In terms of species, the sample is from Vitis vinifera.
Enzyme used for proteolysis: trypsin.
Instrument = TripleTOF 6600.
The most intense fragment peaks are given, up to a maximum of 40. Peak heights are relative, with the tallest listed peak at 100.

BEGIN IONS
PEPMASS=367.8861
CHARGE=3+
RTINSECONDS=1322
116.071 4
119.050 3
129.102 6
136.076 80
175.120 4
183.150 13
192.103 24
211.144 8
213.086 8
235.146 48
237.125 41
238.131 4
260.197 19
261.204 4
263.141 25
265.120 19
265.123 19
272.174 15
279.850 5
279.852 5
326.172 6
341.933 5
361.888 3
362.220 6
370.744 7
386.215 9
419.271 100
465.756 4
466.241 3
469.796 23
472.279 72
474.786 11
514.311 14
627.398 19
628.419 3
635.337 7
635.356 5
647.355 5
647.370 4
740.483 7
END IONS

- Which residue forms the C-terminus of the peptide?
  Arginine (R).

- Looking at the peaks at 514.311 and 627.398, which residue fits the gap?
  It works out to 113.087, which fits leucine or isoleucine (L/I) (residue mass 113.084).

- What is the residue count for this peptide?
  Residue count: 9.

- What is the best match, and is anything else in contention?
  YTPLLKNPR (0.99)

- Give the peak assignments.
  175.120 y(1), 272.174 y(2), 386.215 y(3), 514.311 y(4), 627.398 y(5), 740.483 y(6), 370.744 y(6)(2+), 419.271 y(7)(2+), 279.850 y(7)(3+), 469.796 y(8)(2+), 265.120 b(2), 237.125 a(2), 361.888 p-H2O(3+), 183.150 int(PL-CO), 211.144 int(PL), 136.076 imm(Y), 238.131 a(2) isotope